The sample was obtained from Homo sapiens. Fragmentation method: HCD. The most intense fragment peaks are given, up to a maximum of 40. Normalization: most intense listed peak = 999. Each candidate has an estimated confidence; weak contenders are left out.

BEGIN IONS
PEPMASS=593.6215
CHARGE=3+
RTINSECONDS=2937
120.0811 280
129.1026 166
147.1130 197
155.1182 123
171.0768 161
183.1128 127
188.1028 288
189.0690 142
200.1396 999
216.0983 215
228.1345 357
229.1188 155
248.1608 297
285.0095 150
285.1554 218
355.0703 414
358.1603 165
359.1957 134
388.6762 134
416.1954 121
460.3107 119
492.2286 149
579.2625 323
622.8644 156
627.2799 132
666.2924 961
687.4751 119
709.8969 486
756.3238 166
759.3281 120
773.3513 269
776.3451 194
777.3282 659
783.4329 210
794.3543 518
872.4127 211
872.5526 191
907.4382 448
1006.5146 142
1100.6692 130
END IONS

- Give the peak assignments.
  147.11 y1 | 248.16 y2 | 492.23 y4 | 579.26 y5 | 666.29 y6 | 794.35 y7 | 907.44 y8 | 1006.51 y9 | 228.13 b2 | 285.16 b3 | 416.20 b4 | 773.35 b7 | 872.41 b8 | 129.10 y1-H2O | 359.20 y3-H2O | 776.35 y7-H2O | 777.33 y7-NH3 | 388.68 y7-H2O(2+) | 627.28 b6-NH3 | 756.32 b7-NH3 | 200.14 a2 | 188.10 int(QS-CO) | 189.07 int(GM) | 216.10 int(QS) | 229.12 int(VE) | 358.16 int(VEE)

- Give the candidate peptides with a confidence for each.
  NIGMVEEVLQSSDETK (high)

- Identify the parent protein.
  Ethylmalonyl-CoA decarboxylase (ECHDC1, Q9NTX5), residues 225 to 240.